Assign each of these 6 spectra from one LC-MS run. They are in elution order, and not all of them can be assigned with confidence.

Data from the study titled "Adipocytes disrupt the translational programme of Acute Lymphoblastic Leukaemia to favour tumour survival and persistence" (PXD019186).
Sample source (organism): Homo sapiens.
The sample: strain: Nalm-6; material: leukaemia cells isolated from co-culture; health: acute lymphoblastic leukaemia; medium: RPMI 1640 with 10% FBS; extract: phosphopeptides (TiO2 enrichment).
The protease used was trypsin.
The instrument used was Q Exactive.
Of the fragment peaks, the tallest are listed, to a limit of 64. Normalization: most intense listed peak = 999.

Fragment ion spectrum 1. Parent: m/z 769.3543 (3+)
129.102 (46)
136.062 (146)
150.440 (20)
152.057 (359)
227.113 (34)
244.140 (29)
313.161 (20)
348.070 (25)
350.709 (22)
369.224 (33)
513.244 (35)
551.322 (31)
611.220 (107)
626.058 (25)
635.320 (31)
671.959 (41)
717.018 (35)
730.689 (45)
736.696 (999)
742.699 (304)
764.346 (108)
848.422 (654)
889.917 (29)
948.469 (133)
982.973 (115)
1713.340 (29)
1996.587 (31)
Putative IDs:
- SRS[Phospho]AEPRPELGPGQETGTNSR	0.90
Mods: phosphorylation on S3
Bond coverage: 5 of 20
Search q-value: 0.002
Stretches of unproven order: S1-R2, A4-E5, P6-Q14, T16-R21
Explained peaks: 227.11 is b2-NH3, 244.14 is b2, 313.16 is b3-H3PO4, 513.24 is b5-H3PO4, 611.22 is b5, 635.32 is y6, 736.70 is p-H3PO4+++, 764.35 is y7, 848.42 is y16++, 948.47 is y18++, 982.97 is y19-H3PO4++

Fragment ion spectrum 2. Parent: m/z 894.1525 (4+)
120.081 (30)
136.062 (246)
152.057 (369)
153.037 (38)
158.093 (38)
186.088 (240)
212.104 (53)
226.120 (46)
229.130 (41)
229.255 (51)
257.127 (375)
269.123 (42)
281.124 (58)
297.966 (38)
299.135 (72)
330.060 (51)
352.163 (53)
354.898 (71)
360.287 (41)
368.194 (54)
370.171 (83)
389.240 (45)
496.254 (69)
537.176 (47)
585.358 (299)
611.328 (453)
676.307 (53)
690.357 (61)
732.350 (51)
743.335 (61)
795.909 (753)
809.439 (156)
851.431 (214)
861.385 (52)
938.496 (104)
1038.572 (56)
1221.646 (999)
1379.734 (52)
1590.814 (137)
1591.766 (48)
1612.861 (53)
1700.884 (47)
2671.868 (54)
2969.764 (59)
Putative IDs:
- NAAFGQSGGAGSDSNS[Phospho]PGNVQPNSAPSVESHPVLEK	0.70
- NAAFGQSGGAGSDS[Phospho]NSPGNVQPNSAPSVESHPVLEK	0.10
- NAAFGQSGGAGS[Phospho]DSNSPGNVQPNSAPSVESHPVLEK	0.10
The site of the modification is ambiguous.
Explained peaks for the first candidate: 120.08 is imm(F), 158.09 is a2, 186.09 is b2, 212.10 is int PN, 226.12 is int QP, 229.13 is a3, 257.13 is b3, 269.12 is int PGN, 281.12 is int PNS-H2O, 299.14 is int PNS, 368.19 is int PGNV, 370.17 is int PNSA, 389.24 is y3, 496.25 is int PGNVQ, 585.36 is y5, 611.33 is y11++, 676.31 is b7, 690.36 is y13++, 795.91 is y15++, 851.43 is y16-NH3++, 861.39 is b10, 938.50 is y8, 1221.65 is y11, 1590.81 is y15

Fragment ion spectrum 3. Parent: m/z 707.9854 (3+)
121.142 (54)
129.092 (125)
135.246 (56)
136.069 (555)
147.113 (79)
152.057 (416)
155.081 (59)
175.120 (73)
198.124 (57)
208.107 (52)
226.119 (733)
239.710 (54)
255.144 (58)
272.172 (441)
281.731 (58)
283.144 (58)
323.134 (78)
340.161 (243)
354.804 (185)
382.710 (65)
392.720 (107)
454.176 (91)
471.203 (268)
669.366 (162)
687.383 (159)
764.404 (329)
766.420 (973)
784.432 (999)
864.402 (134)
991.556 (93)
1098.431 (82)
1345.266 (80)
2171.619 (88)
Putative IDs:
- NPQMPQYSSPQPGSALS[Phospho]PR	0.60
- NPQMPQYSS[Phospho]PQPGSALSPR	0.20
- NPQMPQYS[Phospho]SPQPGSALSPR	0.05
- anything else	0.15
The site of the modification is ambiguous.
Explained peaks for the first candidate: 175.12 is y1, 255.14 is y2-NH3, 272.17 is y2, 323.13 is b3-NH3, 340.16 is b3, 454.18 is b4-NH3, 471.20 is b4, 669.37 is y7-H3PO4, 766.42 is y8-H3PO4, 864.40 is y8

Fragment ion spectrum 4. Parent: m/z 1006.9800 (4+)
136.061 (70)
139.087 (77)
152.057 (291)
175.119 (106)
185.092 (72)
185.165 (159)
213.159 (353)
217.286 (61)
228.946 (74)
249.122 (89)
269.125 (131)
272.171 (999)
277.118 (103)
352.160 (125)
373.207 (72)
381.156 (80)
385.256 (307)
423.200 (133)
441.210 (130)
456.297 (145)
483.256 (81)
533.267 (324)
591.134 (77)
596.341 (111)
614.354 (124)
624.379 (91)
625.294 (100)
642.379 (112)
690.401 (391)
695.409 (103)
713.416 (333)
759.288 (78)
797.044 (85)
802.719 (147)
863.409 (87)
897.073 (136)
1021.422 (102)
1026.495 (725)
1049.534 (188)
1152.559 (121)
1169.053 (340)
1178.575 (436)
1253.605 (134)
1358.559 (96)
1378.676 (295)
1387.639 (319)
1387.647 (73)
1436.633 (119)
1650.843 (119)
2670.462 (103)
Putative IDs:
- IVVGSSVAPGNTAPS[Phospho]PSSPTSPTSDATTSLEMNNPHAIPR	0.45
- IVVGSSVAPGNTAPSPSS[Phospho]PTSPTSDATTSLEMNNPHAIPR	0.30
- IVVGSSVAPGNTAPSPS[Phospho]SPTSPTSDATTSLEMNNPHAIPR	0.05
- anything else	0.20
The site of the modification is ambiguous.
Explained peaks for the first candidate: 175.12 is y1, 185.09 is int PS, 185.17 is a2, 213.16 is b2, 269.13 is int PGN, 272.17 is y2, 385.26 is y3, 441.21 is int PGNTA, 456.30 is y4, 624.38 is b7-H2O, 642.38 is b7, 690.40 is y6, 695.41 is b8-H2O, 713.42 is b8, 1026.50 is y19++, 1049.53 is y9, 1169.05 is y22++, 1178.58 is y10, 1378.68 is y12, 1387.65 is y27-H3PO4++, 1436.63 is y27++

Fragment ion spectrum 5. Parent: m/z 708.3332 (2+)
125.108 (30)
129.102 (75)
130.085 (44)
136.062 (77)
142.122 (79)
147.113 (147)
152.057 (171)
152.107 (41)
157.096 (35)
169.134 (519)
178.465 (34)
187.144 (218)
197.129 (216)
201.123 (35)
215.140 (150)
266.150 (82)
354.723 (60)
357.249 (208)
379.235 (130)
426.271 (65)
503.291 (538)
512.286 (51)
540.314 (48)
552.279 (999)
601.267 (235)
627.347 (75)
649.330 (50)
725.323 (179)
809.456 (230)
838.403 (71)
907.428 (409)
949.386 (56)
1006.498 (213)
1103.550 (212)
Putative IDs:
- LTPVS[Phospho]LSNS[Phospho]PIK	0.98
Mods: phosphorylation on S5 and phosphorylation on S9
Bond coverage: 5 of 11
Stretches of unproven order: L1-T2, P3-S5, S7-S9, P10-I11
Explained peaks: 129.10 is y1-H2O, 130.09 is y1-NH3, 147.11 is y1, 187.14 is a2, 197.13 is b2-H2O, 201.12 is int LS, 215.14 is b2, 357.25 is y3, 426.27 is y4-H3PO4, 540.31 is y5-H3PO4, 552.28 is y10-H3PO4++, 601.27 is y10++, 627.35 is y6-H3PO4, 725.32 is y6, 838.40 is y7, 907.43 is y8-H3PO4, 1006.50 is y9-H3PO4, 1103.55 is y10-H3PO4

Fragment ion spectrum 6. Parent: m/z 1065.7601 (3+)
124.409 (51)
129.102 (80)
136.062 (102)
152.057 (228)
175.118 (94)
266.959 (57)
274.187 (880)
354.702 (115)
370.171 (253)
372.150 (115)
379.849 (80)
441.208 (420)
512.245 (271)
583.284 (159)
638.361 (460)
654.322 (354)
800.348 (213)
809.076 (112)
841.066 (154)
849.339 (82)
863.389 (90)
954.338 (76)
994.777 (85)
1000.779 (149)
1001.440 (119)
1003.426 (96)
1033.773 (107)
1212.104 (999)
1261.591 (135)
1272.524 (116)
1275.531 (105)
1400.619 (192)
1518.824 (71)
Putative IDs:
- AGQDMGLEHGFEKPLDS[Phospho]AMS[Phospho]AEEDTDVR	0.45
- AGQDMGLEHGFEKPLDS[Phospho]AMSAEEDT[Phospho]DVR	0.35
- AGQDMGLEHGFEKPLDSAMS[Phospho]AEEDT[Phospho]DVR	0.05
The site of the modification is ambiguous.
Explained peaks for the first candidate: 175.12 is y1, 274.19 is y2, 372.15 is b4, 849.34 is y15-H3PO4++, 1003.43 is y9-H3PO4, 1272.52 is b12, 1400.62 is b13